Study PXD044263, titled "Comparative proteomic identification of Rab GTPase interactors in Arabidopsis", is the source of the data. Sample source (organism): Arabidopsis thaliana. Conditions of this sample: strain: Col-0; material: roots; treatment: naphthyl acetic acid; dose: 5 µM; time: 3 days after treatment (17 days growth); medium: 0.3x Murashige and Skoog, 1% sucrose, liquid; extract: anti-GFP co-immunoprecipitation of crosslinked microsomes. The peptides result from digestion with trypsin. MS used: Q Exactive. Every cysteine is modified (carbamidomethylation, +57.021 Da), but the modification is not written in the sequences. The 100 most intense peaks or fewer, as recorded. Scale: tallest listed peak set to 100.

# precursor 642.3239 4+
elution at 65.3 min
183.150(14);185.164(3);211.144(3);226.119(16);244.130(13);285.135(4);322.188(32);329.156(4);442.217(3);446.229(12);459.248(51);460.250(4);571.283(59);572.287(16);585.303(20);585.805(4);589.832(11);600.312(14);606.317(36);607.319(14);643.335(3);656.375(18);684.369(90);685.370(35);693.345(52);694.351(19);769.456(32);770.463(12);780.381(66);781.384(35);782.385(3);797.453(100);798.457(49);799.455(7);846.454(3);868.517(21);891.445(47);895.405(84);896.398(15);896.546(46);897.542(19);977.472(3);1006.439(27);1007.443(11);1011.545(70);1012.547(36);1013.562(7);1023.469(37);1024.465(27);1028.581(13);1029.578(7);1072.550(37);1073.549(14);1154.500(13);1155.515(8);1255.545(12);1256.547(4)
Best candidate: GDRIELLVDKTATMQDSSFHFR (prob. 0.99)
Molecular formula: C111H176N32O36S
Calculated monoisotopic mass: 2565.2646 Da
Explained intensity: 76%
Bonds covered: 14 of 21
Observed mass: 2565.266 Da
Peak assignments:
244.130 → internal-DK
285.135 → internal-FH
322.188 → y2
329.156 → b3
442.217 → y3-NH3
459.248 → y3
460.250 → y3 M+1
571.283 → b5
572.287 → b5 M+1
606.317 → y4
607.319 → y4 M+1
656.375 → b12 2+
684.369 → b6
685.370 → b6 M+1
693.345 → y5
694.351 → y5 M+1
769.456 → a7
770.463 → a7 M+1
780.381 → y6
781.384 → y6 M+1
782.385 → y6 M+2
797.453 → b7
798.457 → b7 M+1
799.455 → b7 M+2
895.405 → y7
1006.439 → y8-NH3
1007.443 → y8-NH3 M+1
1011.545 → b9
1012.547 → b9 M+1
1023.469 → y8
1024.465 → y8 M+1
1154.500 → y9
1255.545 → y10
1256.547 → y10 M+1